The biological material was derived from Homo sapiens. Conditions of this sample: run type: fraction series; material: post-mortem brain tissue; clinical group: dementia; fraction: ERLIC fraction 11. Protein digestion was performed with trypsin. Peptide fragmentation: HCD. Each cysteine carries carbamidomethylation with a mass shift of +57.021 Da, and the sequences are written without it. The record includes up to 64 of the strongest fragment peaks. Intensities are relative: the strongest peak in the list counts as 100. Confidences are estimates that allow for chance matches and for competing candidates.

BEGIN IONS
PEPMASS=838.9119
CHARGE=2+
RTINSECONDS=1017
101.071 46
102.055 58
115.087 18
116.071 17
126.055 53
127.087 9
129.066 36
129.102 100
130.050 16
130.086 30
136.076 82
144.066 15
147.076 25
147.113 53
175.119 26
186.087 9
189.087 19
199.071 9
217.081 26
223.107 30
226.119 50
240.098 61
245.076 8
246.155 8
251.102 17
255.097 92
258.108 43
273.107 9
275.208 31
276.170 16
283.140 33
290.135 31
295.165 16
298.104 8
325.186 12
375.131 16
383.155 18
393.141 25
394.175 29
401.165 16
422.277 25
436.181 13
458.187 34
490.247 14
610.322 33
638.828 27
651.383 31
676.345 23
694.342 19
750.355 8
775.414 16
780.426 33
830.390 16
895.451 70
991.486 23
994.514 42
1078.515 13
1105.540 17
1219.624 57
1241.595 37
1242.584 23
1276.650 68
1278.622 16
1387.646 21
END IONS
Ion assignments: [(101.071, "imm(Q)"), (102.055, "imm(E)"), (116.071, "a1"), (129.102, "y1-H2O"), (130.086, "y1-NH3"), (144.066, "b1"), (147.113, "y1"), (255.097, "b2-H2O"), (273.107, "b2"), (275.208, "y2"), (283.140, "internal QGP"), (325.186, "internal PQV"), (383.155, "b3-H2O"), (401.165, "b3"), (422.277, "y3"), (458.187, "b4"), (610.322, "y10^2"), (638.828, "y11^2"), (651.383, "y5"), (694.342, "y12-NH3^2"), (780.426, "y6"), (830.390, "p-NH3^2"), (895.451, "y7"), (994.514, "y8"), (1105.540, "y9-NH3"), (1219.624, "y10"), (1276.650, "y11")]
Peptide matches:
  (+42.01)-TEQGPQVDETQFKK - confident
Mods: acetylation on the N-terminus
Calculated mass: 1675.8053 Da
Mass error: +2.3 ppm
Intensity explained: 53%
Bond coverage: 11 of 13
Species: Homo sapiens
Stretches of unproven order: P5-Q6, T10-Q11